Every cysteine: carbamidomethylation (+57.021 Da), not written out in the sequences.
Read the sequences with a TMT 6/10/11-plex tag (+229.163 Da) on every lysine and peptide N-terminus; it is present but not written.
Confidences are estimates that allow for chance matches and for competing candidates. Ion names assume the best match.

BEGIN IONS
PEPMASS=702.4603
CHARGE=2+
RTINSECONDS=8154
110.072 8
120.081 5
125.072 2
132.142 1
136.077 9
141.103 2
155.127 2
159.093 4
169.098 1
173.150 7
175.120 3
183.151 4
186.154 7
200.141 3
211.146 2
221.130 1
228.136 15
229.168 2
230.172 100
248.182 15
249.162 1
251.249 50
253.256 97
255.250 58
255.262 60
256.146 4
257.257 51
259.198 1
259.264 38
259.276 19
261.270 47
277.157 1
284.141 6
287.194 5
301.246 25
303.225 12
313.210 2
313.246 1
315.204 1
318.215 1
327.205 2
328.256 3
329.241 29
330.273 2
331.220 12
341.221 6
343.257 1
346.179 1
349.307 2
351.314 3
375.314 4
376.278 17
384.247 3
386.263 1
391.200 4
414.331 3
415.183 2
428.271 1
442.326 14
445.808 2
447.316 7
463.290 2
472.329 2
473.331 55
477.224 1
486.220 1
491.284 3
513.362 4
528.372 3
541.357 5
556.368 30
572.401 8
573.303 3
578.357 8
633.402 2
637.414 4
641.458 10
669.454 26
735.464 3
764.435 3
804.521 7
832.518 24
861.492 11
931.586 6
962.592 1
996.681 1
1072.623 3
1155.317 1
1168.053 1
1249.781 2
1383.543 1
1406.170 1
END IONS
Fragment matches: 376.278 = y1 +K | 473.331 = y2 +P | 572.401 = y3 +V | 735.464 = y4 +Y | 962.592 = y6 +NL | 329.241 = b1 +V | 442.326 = b2 +I | 556.368 = b3 +N | 669.454 = b4 +L | 832.518 = b5 +Y | 931.586 = b6 +V | 301.246 = a1 | 414.331 = a2 | 528.372 = a3 | 641.458 = a4 | 804.521 = a5 | 341.221 = internal INL | 391.200 = internal NLY | 136.077 = imm Y | 230.172 = whole tag
Shortlist: {"VINLYVPK": "99%"}
Calculated mass: 1402.8954 Da | Cleavages seen: 7 of 7

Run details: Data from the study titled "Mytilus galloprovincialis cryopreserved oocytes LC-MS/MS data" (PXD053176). The sample is from Mytilus galloprovincialis. Protein extraction, acetone precipitation, TCEP reduction, iodoacetamide alkylation, trypsin digestion, TMT10plex labelling, multiplexing and pre-fractionation into 8 fractions; LC-ESI-MS/MS on an LTQ Orbitrap Elite. Conditions of this sample: material: oocytes; multiplexed conditions: seawater control, DMSO 1.5 M, ethylene glycol 1.5 M, each cryoprotectant with flash freezing or monitored slow freezing; fraction: 8. Proteins were cut into peptides with trypsin. The instrument in this experiment was LTQ Orbitrap Elite.